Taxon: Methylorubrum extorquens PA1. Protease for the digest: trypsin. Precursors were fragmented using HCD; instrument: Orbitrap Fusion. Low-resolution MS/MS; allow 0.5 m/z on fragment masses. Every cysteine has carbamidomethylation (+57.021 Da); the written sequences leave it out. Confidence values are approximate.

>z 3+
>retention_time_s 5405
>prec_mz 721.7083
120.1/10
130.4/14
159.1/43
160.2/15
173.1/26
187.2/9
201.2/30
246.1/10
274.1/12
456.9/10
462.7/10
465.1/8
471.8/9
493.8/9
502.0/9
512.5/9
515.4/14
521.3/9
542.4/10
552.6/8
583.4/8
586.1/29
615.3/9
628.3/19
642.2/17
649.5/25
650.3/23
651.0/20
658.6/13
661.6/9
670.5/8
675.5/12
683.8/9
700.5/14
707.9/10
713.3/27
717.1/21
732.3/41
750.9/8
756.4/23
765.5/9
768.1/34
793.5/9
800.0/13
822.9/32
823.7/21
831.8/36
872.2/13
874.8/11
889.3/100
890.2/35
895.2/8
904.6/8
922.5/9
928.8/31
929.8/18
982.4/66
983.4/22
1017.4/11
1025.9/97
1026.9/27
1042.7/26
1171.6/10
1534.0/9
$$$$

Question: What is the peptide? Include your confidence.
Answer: ISWDQAYEEIGDKLVQIR [99%]

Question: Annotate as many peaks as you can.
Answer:
  159.1 immonium W
  173.1 a2+
  201.2 b2+
  465.1 y8++
  502.0 b4+
  515.4 y4+
  521.3 y9++
  586.1 y10++
  628.3 y5+
  732.3 y12++
  756.4 y6+
  831.8 y14++
  874.8 b15++
  889.3 y15++
  928.8 y8+
  929.8 y8+ isotope
  982.4 y16++
  1025.9 y17++
  1534.0 y13+

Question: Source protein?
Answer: Formate dehydrogenase alpha subunit (Tat pathway signal) (fdh3A, A0A1P8QL43), residues 141 to 158.

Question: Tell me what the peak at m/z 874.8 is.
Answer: At m/z 874.8: b15++, corresponding to the first 15 residues (ISWDQAYEEIGDKLV), charge 2+.

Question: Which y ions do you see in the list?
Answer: y4, y5, y6, y8, y9, y10, y12, y13, y14, y15, y16 and y17.

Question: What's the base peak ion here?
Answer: The ion at m/z 889.3 is y15++, corresponding to the last 15 residues (DQAYEEIGDKLVQIR), charge 2+.